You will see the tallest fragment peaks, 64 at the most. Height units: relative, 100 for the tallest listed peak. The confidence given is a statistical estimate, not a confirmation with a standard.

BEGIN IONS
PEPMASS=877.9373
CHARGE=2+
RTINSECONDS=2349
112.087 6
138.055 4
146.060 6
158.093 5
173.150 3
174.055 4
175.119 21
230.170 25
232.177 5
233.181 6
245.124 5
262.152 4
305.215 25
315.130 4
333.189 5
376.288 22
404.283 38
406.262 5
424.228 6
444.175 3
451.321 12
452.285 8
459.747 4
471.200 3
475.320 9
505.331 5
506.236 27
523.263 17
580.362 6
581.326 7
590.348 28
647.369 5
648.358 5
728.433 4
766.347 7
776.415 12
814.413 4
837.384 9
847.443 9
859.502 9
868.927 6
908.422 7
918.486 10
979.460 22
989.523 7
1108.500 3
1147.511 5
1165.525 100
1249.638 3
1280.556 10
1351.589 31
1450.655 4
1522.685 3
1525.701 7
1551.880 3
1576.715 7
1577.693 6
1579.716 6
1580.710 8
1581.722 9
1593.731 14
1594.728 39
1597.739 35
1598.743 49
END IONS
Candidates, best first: {"(tmtpro)-VADGEAAAGGEW(kyn)ASR": 0.90}
Calculated monoisotopic mass: 1753.8556 Da
Precursor error: +2.5 ppm
Explained intensity: 58%
Cleavages seen: 12 of 14
Observed mass: 1753.860 Da
Stretches of unproven order: G9-E11
Interpreted peaks: 112.087 imm. R-NH3 | 158.093 y(1)-NH3 | 175.119 y(1) | 245.124 y(2)-NH3 | 262.152 y(2) | 305.215 cleaved tag | 315.130 AGGE internal | 333.189 y(3) | 376.288 a(1) | 404.283 b(1) | 475.320 b(2) | 506.236 y(4)-NH3 | 523.263 y(4) | 590.348 b(3) | 647.369 b(4) | 766.347 y(7) | 776.415 b(5) | 837.384 y(8) | 847.443 b(6) | 868.927 parent-H2O 2+ | 908.422 y(9) | 918.486 b(7) | 979.460 y(10) | 989.523 b(8) | 1108.500 y(11) | 1147.511 y(12)-H2O | 1165.525 y(12) | 1280.556 y(13) | 1351.589 y(14)

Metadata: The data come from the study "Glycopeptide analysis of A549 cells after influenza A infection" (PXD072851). The sample: organism: Homo sapiens; influenza A virus; strain: A549; material: cells; fraction: F13. Proteolysis: trypsin. Dissociation method: HCD.